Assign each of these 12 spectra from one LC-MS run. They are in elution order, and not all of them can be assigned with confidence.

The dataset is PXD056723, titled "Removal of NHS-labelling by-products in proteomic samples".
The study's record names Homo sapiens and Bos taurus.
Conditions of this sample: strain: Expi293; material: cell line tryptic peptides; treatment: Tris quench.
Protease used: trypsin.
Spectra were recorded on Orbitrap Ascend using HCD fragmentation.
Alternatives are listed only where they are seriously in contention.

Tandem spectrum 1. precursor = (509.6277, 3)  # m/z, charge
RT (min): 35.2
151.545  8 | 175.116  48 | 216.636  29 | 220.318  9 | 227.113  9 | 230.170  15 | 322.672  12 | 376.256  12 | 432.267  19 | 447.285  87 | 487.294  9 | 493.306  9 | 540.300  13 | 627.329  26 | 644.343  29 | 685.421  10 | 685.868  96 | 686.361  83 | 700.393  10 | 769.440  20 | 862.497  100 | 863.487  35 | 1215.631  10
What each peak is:
175.116: y1
432.267: y3
216.636: y3 2+
644.343: y5
322.672: y5 2+
540.300: y9 2+
376.256: b1
447.285: b2
769.440: b5
627.329: y5-NH3
Proposed peptide: [+304.2071]-AAPPQIPDTRR as its M+1 isotope (0.99)
Mods: a TMTpro tag on the N-terminus
Backbone bonds with an ion: 6 of 10
Measured neutral mass: 1525.861 Da (M+1 peak)
Order not fixed by the main ion series: P3-Q5, P7-D8, T9-R10

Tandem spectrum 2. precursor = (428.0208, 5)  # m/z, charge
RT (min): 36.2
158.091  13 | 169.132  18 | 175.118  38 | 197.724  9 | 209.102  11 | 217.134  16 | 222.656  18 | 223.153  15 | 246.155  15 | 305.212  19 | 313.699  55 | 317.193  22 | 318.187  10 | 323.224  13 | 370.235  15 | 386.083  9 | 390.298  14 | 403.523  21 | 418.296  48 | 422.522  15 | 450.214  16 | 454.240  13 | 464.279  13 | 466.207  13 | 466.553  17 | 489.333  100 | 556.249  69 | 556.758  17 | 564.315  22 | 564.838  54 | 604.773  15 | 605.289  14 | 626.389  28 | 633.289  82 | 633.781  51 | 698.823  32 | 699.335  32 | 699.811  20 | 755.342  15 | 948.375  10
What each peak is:
175.118: y1
246.155: y2
317.193: y3
450.214: y7 2+
556.249: y9 2+
604.773: y10 2+
403.523: y10 3+
633.289: y11 2+
422.522: y11 3+
466.207: y12 3+
755.342: y13 2+
418.296: b1
489.333: b2
626.389: b3
313.699: b3 2+
370.235: b4 2+
464.279: b6 2+
158.091: y1-NH3
390.298: a1
209.102: int AH
305.212: whole tag
Proposed peptide: [+304.2071]-IAHIMGPPDRC[+57.0215]EHAAR as its M+1 isotope (0.99)
Mods: a TMTpro tag on the N-terminus and carbamidomethylation on C11
Backbone bonds with an ion: 11 of 15
Measured neutral mass: 2135.068 Da (M+1 peak)
Order not fixed by the main ion series: P8-D9, R10-H13

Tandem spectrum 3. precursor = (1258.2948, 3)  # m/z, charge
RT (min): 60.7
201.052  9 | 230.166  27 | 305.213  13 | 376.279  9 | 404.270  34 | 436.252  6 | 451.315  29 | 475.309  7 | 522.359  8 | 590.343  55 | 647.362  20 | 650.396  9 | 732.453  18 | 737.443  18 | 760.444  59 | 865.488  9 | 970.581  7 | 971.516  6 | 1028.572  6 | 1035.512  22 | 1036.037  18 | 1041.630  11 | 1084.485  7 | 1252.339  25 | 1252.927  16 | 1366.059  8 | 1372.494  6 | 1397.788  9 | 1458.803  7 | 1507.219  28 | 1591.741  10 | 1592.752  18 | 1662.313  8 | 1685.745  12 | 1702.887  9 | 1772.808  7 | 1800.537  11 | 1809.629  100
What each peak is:
451.315: y1
522.359: y2
737.443: y4
865.488: y5
1028.572: y6
1397.788: y9
1035.512: y15 2+
475.309: b2
590.343: b3
647.362: b4
760.444: b5
970.581: b7
1041.630: b8
1458.803: b12
1702.887: b14
376.279: a1
732.453: a5
305.213: whole tag
Proposed peptide: [+304.2071]-VADGLPLAASMQEDEQSGRDLQQYQSQAK[+304.2071] as its M+1 isotope (0.50); [+304.2071]-VADGLPLAASMQEDEQ[+0.9840]SGRDLQQYQSQAK[+304.2071] (0.15); [+304.2071]-VADGLPLAASMQEDEQSGRDLQQ[+0.9840]YQSQAK[+304.2071] (0.10); [+304.2071]-VADGLPLAASMQEDEQSGRDLQ[+0.9840]QYQSQAK[+304.2071] (0.10)
Measured neutral mass: 3771.863 Da (M+1 peak)

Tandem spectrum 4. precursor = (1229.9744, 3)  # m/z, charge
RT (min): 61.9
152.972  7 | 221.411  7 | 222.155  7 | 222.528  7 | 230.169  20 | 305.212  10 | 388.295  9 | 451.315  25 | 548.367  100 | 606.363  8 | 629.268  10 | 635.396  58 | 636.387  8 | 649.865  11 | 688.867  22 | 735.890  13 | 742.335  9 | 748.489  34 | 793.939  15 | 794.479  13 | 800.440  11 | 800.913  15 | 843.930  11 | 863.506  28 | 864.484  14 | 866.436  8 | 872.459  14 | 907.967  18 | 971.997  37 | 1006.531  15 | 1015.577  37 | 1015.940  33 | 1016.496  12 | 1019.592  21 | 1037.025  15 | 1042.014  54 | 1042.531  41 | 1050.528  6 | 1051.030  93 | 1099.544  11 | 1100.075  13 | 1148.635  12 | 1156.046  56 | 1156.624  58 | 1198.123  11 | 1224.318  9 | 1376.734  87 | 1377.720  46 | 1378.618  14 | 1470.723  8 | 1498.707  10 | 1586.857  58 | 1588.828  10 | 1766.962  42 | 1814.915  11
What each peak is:
451.315: y1
548.367: y2
635.396: y3
748.489: y4
863.506: y5
1019.592: y7
1148.635: y8
1376.734: y10
688.867: y10 2+
1586.857: y12
793.939: y12 2+
649.865: b6 2+
735.890: b8 2+
800.440: b9 2+
843.930: b10 2+
872.459: b11 2+
1814.915: b12
907.967: b12 2+
971.997: b13 2+
1051.030: b15 2+
1099.544: b16 2+
1100.075: y19-H2O 2+
1042.014: b15-H2O 2+
1042.531: b15-NH3 2+
305.212: whole tag
Proposed peptide: [+304.2071]-TAEEMK[+304.2071]ATESGAQSAPLPMEGVDISPK[+304.2071] as its M+1 isotope (0.99)
Mods: a TMTpro tag on the N-terminus, a TMTpro tag on K6 and a TMTpro tag on K27
Backbone bonds with an ion: 17 of 26
Measured neutral mass: 3686.901 Da (M+1 peak)
Order not fixed by the main ion series: T1-K6, A7-T8, S14-A15, P18-M19, G21-V22

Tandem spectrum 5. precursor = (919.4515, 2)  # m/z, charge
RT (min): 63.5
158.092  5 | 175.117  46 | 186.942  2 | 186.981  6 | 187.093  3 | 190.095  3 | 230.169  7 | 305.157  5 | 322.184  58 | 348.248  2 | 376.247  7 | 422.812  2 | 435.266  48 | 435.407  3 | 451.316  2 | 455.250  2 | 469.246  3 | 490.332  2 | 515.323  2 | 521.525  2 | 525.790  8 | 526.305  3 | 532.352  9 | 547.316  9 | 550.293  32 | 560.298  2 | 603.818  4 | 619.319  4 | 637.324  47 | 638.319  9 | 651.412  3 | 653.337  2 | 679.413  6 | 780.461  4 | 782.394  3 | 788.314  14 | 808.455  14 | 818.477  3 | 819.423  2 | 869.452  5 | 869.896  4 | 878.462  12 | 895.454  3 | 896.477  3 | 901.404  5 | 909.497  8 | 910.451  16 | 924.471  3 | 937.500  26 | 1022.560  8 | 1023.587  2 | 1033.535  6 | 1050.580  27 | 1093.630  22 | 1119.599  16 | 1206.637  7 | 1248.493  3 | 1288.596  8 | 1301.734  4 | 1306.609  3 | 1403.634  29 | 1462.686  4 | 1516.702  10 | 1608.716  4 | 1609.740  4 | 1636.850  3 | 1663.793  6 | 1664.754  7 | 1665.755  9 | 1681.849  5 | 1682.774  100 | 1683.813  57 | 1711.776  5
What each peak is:
175.117: y1
322.184: y2
435.266: y3
550.293: y4
637.324: y5
788.314: y6
901.404: y7
376.247: b1
532.352: b2
679.413: b3
808.455: b4
937.500: b5
1050.580: b6
525.790: b6 2+
1288.596: b8
1403.634: b9
1516.702: b10
1663.793: b11
158.092: y1-NH3
305.157: y2-NH3
619.319: y5-H2O
515.323: b2-NH3
1033.535: b6-NH3
348.248: a1
651.412: a3
780.461: a4
909.497: a5
910.451: precursor-H2O 2+
Proposed peptide: [+304.2071]-ARFEELC[+47.9847]SDLFR (0.90)
Mods: a TMTpro tag on the N-terminus and trioxidation on C7
Backbone bonds with an ion: 11 of 11
Measured neutral mass: 1836.888 Da
Order not fixed by the main ion series: none

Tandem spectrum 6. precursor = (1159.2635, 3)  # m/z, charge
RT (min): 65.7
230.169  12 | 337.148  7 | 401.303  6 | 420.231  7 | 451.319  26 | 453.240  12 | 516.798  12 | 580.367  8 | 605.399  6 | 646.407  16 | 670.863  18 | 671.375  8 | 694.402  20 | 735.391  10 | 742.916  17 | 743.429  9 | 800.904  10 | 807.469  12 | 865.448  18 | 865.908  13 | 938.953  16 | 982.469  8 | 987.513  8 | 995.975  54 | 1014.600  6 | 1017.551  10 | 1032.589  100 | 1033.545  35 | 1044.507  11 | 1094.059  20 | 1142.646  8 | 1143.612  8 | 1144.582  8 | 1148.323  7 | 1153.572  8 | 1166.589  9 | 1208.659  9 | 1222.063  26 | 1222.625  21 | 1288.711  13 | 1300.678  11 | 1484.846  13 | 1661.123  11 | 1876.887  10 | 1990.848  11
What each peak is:
451.319: y1
580.367: y2
694.402: y3
807.469: y4
1032.589: y6
516.798: y6 2+
1288.711: y8
1484.846: y10
742.916: y10 2+
420.231: b1
670.863: b6 2+
735.391: b7 2+
800.904: b8 2+
865.448: b9 2+
1876.887: b10
938.953: b10 2+
995.975: b11 2+
1044.507: b12 2+
1094.059: b13 2+
1014.600: y6-H2O
1142.646: y7-H2O
1143.612: y7-NH3
1208.659: b5-NH3
453.240: int PVQQ
Proposed peptide: [+304.2071]-DMEK[+304.2071]LDEMEFNPVQQPQLNEK[+304.2071] as its M+1 isotope (0.99)
Mods: a TMTpro tag on the N-terminus, a TMTpro tag on K4 and a TMTpro tag on K21
Backbone bonds with an ion: 14 of 20
Measured neutral mass: 3474.769 Da (M+1 peak)
Order not fixed by the main ion series: M2-D6, P16-Q17

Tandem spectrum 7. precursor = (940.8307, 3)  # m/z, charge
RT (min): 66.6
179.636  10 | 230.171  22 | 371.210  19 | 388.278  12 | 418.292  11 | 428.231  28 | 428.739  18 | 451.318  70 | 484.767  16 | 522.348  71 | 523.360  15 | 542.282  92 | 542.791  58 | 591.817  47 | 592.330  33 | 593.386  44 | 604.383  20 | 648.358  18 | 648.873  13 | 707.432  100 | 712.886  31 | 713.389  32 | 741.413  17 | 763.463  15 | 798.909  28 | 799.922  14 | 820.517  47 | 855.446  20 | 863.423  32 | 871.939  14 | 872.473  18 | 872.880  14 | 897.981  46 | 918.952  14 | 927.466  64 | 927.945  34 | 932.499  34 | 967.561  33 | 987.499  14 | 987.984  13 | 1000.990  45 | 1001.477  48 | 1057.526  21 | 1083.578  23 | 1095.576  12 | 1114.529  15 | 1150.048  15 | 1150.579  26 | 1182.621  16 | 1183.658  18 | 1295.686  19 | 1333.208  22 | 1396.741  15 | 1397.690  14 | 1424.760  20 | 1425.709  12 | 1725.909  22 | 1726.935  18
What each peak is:
451.318: y1
522.348: y2
593.386: y3
707.432: y4
820.517: y5
967.561: y6
1396.741: y10
418.292: b1
741.413: b4
371.210: b4 2+
855.446: b5
428.231: b5 2+
484.767: b6 2+
1083.578: b7
542.282: b7 2+
1182.621: b8
591.817: b8 2+
648.358: b9 2+
1424.760: b10
712.886: b10 2+
798.909: b12 2+
863.423: b13 2+
927.466: b14 2+
1000.990: b15 2+
1057.526: b16 2+
1114.529: b17 2+
1150.048: b18 2+
918.952: b14-NH3 2+
713.389: b10 2+ isotope
Proposed peptide: [+304.2071]-LGEHNIDVLEGN[+0.9840]EQFINAAK[+304.2071] (0.95)
Mods: a TMTpro tag on the N-terminus, deamidation on N12 and a TMTpro tag on K20
Backbone bonds with an ion: 16 of 19
Measured neutral mass: 2819.470 Da
Order not fixed by the main ion series: G2-H4, G11-N12

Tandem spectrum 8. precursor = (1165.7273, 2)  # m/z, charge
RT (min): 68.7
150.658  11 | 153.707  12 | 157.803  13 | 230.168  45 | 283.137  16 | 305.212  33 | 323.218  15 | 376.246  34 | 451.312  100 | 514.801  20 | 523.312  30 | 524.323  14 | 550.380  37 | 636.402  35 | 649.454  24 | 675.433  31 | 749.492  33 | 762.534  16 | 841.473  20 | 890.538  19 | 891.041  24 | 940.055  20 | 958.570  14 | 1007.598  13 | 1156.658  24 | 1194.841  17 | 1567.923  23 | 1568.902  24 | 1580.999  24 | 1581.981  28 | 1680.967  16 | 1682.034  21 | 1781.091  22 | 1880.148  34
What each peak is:
451.312: y1
550.380: y2
649.454: y3
762.534: y4
1194.841: y5
1580.999: y8
376.246: b1
523.312: b2
636.402: b3
749.492: b4
1567.923: b8
890.538: b10 2+
305.212: whole tag
891.041: b10 2+ isotope
Proposed peptide: [+304.2071]-AFLIEEQK[+304.2071]IVVK[+304.2071] as its M+1 isotope (0.99)
Mods: a TMTpro tag on the N-terminus, a TMTpro tag on K8 and a TMTpro tag on K12
Backbone bonds with an ion: 9 of 11
Measured neutral mass: 2329.440 Da (M+1 peak)
Order not fixed by the main ion series: E5-Q7

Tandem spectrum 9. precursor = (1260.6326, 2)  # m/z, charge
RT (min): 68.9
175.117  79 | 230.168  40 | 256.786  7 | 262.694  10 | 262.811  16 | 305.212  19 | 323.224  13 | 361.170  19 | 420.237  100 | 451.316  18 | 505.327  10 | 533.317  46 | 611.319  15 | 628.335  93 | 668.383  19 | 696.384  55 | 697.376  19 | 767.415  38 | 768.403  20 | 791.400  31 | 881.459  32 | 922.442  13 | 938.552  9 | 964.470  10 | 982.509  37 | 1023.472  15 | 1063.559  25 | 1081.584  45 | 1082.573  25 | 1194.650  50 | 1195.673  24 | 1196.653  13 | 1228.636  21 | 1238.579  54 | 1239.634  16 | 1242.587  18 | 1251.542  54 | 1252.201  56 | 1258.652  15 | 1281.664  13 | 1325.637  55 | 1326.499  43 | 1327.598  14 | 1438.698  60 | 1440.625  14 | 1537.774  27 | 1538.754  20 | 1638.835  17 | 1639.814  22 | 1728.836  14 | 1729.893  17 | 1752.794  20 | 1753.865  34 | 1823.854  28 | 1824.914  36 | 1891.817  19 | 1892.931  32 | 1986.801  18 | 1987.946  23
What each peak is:
175.117: y1
628.335: y6
791.400: y7
922.442: y8
1023.472: y9
1238.579: y12
1325.637: y13
1438.698: y14
1537.774: y15
1638.835: y16
1823.854: y18
420.237: b1
533.317: b2
696.384: b3
767.415: b4
881.459: b5
982.509: b6
1081.584: b7
1194.650: b8
1728.836: b14
611.319: y6-NH3
1063.559: b7-H2O
505.327: a2
668.383: a3
305.212: whole tag
Proposed peptide: [+304.2071]-DLYANTVLSGGTTMYPGIADR as its M+1 isotope (0.90)
Mods: a TMTpro tag on the N-terminus
Backbone bonds with an ion: 14 of 20
Measured neutral mass: 2519.251 Da (M+1 peak)
Order not fixed by the main ion series: G10-T12, P16-D20

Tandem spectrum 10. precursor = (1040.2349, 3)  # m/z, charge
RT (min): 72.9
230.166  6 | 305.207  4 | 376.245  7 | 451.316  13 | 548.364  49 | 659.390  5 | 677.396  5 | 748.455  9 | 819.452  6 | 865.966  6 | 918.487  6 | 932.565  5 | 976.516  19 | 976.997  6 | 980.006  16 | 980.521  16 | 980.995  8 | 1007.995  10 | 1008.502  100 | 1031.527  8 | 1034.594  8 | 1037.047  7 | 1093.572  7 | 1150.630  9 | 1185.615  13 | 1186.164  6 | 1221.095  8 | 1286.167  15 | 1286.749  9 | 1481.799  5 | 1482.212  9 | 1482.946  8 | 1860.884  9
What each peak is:
451.316: y1
548.364: y2
677.396: y3
748.455: y4
932.565: y6
376.245: b1
918.487: b7
865.966: b15 2+
980.006: b17 2+
1093.572: b19 2+
1185.615: b21 2+
659.390: y3-H2O
Proposed peptide: [+304.2071]-AAVAGEDGRMIAGQVLDINLAAEPK[+304.2071] as its M+1 isotope (0.90)
Mods: a TMTpro tag on the N-terminus and a TMTpro tag on K25
Backbone bonds with an ion: 9 of 24
Measured neutral mass: 3117.683 Da (M+1 peak)
Order not fixed by the main ion series: A2-D7, G8-V15, L16-D17, I18-N19, L20-A21

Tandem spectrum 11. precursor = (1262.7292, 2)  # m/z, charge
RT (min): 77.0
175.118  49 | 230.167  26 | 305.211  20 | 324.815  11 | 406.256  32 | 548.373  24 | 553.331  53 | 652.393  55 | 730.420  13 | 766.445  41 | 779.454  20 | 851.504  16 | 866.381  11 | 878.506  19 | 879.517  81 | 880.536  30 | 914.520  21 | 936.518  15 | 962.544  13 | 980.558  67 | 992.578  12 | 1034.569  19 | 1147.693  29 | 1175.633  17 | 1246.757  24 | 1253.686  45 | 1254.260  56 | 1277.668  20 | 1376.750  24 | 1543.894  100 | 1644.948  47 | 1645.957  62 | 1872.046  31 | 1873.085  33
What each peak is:
175.118: y1
779.454: y4
1147.693: y8
1246.757: y9
1543.894: y12
1644.948: y13
1872.046: y15
936.518: y15 2+
406.256: b1
553.331: b2
652.393: b3
766.445: b4
879.517: b5
980.558: b6
1277.668: b9
1376.750: b10
1645.957: b13
962.544: b6-H2O
305.211: whole tag
Proposed peptide: [+304.2071]-TFVNITPAEVGVLVGK[+304.2071]DR as its M+1 isotope (0.99)
Mods: a TMTpro tag on the N-terminus and a TMTpro tag on K16
Backbone bonds with an ion: 11 of 17
Measured neutral mass: 2523.444 Da (M+1 peak)
Order not fixed by the main ion series: P7-E9, G11-L13, G15-D17

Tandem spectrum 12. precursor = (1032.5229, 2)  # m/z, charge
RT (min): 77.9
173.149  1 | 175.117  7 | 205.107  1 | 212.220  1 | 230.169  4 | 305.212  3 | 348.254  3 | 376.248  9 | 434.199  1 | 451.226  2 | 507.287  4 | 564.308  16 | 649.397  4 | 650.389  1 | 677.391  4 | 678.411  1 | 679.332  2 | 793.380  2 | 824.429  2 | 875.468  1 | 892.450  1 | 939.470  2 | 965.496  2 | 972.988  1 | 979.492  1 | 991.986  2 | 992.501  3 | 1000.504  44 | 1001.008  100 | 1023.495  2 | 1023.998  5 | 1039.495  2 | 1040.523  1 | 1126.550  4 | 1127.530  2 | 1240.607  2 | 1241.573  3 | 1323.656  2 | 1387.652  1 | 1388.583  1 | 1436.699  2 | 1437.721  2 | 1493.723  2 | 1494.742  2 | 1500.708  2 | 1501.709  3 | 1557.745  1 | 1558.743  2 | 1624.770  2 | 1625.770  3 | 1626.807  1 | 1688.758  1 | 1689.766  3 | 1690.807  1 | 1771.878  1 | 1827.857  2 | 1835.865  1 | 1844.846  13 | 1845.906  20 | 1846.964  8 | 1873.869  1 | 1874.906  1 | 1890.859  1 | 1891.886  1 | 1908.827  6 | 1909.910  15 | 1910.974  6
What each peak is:
175.117: y1
451.226: y3
679.332: y5
793.380: y6
376.248: b1
507.287: b2
564.308: b3
677.391: b4
434.199: y3-NH3
348.254: a1
649.397: a4
305.212: whole tag
Proposed peptide: [+304.2071]-AMGIMNSFLNDIFER as its M+2 isotope (0.85)
Mods: a TMTpro tag on the N-terminus
Backbone bonds with an ion: 8 of 14
Measured neutral mass: 2063.031 Da (M+2 peak)
Order not fixed by the main ion series: M5-L9, D11-I12, F13-E14